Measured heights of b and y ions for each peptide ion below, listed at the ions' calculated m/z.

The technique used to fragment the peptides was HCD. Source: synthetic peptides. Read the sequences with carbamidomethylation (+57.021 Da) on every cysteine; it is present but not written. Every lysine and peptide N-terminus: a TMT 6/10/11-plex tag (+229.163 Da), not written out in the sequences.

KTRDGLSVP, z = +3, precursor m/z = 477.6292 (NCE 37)
116.071=1.000 <y1>;215.139=0.030 <y2>;294.218=0.040 <b1^2>
344.742=0.020 <b2^2>;422.792=0.060 <b3^2>;480.306=0.200 <b4^2>
508.816=0.080 <b5^2>;565.358=0.160 <b6^2>;608.874=0.880 <b7^2>
658.409=0.130 <b8^2>;1016.625=0.010 <b5>;1129.709=0.020 <b6>
1216.741=0.010 <b7>

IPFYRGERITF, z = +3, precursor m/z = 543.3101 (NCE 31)
166.086=0.368 <y1>;267.134=0.211 <y2>;343.254=0.684 <b1>
453.774=0.211 <b5^2>;482.284=0.105 <b6^2>;521.277=0.053 <y8^2>
536.319=0.158 <y4>;546.806=0.368 <b7^2>;587.375=0.631 <b3>
624.856=0.053 <b8^2>;643.338=1.000 <y10^2>;722.383=0.579 <y6>
750.439=0.105 <b4>

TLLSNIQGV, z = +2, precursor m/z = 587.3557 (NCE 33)
118.086=0.050 <y1>;175.108=0.070 <y2>;303.166=0.090 <y3>
331.218=0.020 <b1>;444.302=0.130 <b2>;557.386=0.260 <b3>
644.418=0.150 <b4>;758.461=1.000 <b5>;871.545=0.340 <b6>
999.604=0.050 <b7>